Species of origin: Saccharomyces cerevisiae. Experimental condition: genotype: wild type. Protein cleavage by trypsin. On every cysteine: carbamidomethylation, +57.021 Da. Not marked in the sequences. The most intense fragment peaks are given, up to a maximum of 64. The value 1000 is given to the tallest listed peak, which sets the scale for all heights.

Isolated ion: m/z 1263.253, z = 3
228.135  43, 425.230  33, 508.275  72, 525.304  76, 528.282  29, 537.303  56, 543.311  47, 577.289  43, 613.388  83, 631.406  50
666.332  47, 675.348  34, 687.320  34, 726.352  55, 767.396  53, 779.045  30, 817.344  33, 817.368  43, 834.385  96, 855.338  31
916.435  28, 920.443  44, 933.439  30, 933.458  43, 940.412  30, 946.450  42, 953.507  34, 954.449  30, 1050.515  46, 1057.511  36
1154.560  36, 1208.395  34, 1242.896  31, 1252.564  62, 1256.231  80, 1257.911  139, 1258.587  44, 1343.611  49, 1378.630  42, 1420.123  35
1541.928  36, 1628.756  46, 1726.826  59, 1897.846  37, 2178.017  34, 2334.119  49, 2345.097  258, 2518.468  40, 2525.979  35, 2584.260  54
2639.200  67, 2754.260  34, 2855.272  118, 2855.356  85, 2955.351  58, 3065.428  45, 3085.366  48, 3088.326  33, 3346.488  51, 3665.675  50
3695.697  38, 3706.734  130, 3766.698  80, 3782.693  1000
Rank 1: QVTLTCMVTDFM(ox)PEDIYVEW(diox)TNNGKTELNYK - 35%
Neutral mass: 3786.737 Da
What each peak is:
* 228.135 = b(2)
* 525.304 = b(5)-H2O
* 537.303 = y(4)
* 543.311 = b(5)
* 767.396 = y(6)
* 817.368 = b(7)-NH3
* 834.385 = b(7)
* 916.435 = b(8)-NH3
* 933.458 = b(8)
* 1628.756 = y(13)
* 1897.846 = b(16)
* 2345.097 = y(19)
* 2639.200 = y(21)
* 2754.260 = y(22)
* 2855.272 = y(23)
* 3085.366 = y(25)
* 3346.488 = y(27)